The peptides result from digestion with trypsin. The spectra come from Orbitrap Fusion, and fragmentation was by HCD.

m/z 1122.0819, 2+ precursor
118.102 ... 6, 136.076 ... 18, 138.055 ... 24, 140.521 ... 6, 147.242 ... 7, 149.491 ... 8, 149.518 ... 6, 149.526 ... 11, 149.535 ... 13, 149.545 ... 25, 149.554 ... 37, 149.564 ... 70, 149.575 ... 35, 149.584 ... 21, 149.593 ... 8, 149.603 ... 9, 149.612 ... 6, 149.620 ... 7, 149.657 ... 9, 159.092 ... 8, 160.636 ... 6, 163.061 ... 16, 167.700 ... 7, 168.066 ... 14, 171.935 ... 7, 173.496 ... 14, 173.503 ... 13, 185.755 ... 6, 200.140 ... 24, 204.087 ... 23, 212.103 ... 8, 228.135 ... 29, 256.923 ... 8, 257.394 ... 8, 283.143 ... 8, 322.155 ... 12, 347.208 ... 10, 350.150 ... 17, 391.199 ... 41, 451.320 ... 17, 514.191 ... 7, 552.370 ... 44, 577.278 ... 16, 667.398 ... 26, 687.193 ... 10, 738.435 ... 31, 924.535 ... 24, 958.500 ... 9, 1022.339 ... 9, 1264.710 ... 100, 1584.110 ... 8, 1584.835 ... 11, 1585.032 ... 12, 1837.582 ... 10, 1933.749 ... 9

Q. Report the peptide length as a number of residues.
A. 18 residues long.

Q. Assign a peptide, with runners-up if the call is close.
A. NIYWTDSVPGSVSVADTK(+304.21) (secure)

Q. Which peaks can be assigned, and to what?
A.
  136.076 Y immonium
  159.092 W immonium
  200.140 a2
  228.135 b2
  391.199 b3
  451.320 y1
  552.370 y2
  577.278 b4
  667.398 y3
  738.435 y4
  924.535 y6
  1264.710 y10